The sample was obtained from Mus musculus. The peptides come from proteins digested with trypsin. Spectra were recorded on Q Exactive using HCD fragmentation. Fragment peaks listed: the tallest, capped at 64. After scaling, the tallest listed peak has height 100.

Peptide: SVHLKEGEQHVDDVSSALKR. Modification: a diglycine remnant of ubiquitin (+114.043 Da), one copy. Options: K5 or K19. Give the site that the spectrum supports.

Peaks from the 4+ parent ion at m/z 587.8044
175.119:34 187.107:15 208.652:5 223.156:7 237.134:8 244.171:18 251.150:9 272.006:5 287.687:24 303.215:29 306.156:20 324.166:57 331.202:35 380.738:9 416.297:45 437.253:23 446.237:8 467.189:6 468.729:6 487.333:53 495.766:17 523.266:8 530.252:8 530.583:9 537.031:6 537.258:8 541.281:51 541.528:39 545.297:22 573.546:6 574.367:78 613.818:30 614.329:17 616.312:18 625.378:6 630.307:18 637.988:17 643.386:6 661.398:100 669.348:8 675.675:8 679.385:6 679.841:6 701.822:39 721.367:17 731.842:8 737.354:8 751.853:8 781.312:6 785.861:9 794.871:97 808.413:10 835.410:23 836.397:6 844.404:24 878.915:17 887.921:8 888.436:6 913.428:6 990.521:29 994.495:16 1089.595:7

For y5 at 574.367, y6 at 661.398 and b13^2 at 794.871, K5 gives a match and placement on K19 gives none. Result: site K5, SVHLK[+114.0429]EGEQHVDDVSSALKR.

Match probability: 99%
Fragment ions: 175.119: y1, 187.107: b2, 208.652: y3^2, 223.156: int HL-28, 237.134: int VH, 244.171: y4^2, 251.150: int HL, 287.687: y5^2, 303.215: y2, 306.156: b3-18, 324.166: b3, 331.202: y6^2, 380.738: y7^2, 416.297: y3, 437.253: b4, 467.189: int HVDD, 487.333: y4, 495.766: y9^2, 530.252: b13^3, 530.583: b13^3 13C, 541.281: y18^4, 541.528: y18^4 13C, 545.297: y10^2, 574.367: y5, 630.307: b10^2, 637.988: y16^3, 643.386: y6-18, 661.398: y6, 669.348: y12-17^2, 675.675: y17^3, 679.385: b5, 679.841: b11^2, 721.367: y18^3, 737.354: b12^2, 785.861: b13-18^2, 794.871: b13^2, 835.410: y15^2, 844.404: b14^2, 878.915: b15-18^2, 887.921: b15^2, 990.521: y9, 994.495: b8, 1089.595: y10